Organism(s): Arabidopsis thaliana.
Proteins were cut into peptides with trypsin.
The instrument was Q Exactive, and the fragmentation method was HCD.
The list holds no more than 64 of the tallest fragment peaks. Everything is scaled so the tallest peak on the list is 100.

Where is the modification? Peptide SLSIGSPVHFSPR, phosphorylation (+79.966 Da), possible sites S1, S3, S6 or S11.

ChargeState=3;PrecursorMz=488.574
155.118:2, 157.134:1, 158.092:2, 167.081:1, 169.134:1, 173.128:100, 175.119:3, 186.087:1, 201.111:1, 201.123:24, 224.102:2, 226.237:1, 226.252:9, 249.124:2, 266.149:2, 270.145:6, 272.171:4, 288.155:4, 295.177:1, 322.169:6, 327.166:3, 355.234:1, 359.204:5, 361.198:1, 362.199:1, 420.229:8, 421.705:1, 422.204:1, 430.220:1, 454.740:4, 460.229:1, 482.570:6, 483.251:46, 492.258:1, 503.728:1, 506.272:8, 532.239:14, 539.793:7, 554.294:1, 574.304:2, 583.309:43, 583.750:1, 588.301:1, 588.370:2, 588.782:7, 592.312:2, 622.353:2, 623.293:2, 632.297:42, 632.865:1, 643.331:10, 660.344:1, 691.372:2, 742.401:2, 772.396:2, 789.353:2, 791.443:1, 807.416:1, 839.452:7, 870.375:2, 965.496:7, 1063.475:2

The site is S6: SLSIGS[Phospho]PVHFSPR. Judged by b3 at 288.155, y9++ at 532.239 and y10++ at 588.782, the fit is to S6 and not to S3. The assignment to S6 agrees with b2 at 201.123, y9++ at 532.239 and y11++ at 632.297, while the assignment to S1 does not. y7++ at 420.229, y4 at 506.272 and y5 at 643.331 can be explained by S6 but not by S11.

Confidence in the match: confident, 99%
Ions assigned:
a2	173.128
y9-H3PO4++	483.251
y11-H3PO4++	583.309
y11++	632.297
b2	201.123
y9++	532.239
y5	643.331
y7++	420.229
y4	506.272
y7	839.452
y9-H3PO4	965.496
y10-H3PO4++	539.793
y10++	588.782
y5++	322.169
parent-H2O+++	482.570
b3-H2O	270.145
y3	359.204
b3	288.155
y8-H3PO4++	454.740
y2	272.171
y1	175.119
y9	1063.475
y1-NH3	158.092
y6	742.401
y11-H2O++	623.293
y8++	503.728